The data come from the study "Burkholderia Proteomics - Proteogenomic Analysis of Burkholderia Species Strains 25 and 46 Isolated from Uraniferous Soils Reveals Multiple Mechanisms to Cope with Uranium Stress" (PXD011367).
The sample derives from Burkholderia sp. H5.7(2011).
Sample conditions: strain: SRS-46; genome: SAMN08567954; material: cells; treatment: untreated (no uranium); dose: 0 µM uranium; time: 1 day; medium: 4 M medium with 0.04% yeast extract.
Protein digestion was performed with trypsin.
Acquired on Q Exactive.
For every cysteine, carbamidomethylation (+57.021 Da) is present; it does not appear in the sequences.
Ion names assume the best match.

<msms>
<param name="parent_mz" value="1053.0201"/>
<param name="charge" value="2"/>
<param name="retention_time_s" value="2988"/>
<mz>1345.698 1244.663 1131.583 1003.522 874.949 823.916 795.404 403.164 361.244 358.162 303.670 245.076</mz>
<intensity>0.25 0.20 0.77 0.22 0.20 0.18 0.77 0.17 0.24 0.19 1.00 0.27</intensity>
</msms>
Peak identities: 1131.583: y10, 795.404: y14++, 245.076: b2, 1345.698: y12, 361.244: y3, 1003.522: y9, 1244.663: y11, 358.162: b3, 823.916: y15++, 403.164: internal-TGPM[Oxidation]
Top candidate: DEITGPM[Oxidation]TLQDDDILATIK (confidence 0.99)
Mods: oxidation on M7 | Formula: C89H149N21O35S | Matched intensity: 73% | Cleavages seen: 9 of 18 | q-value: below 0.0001 | Measured neutral mass: 2104.026 Da | Residues whose order the peaks leave open: D1-E2, P6-M7, D11-A16, T17-K19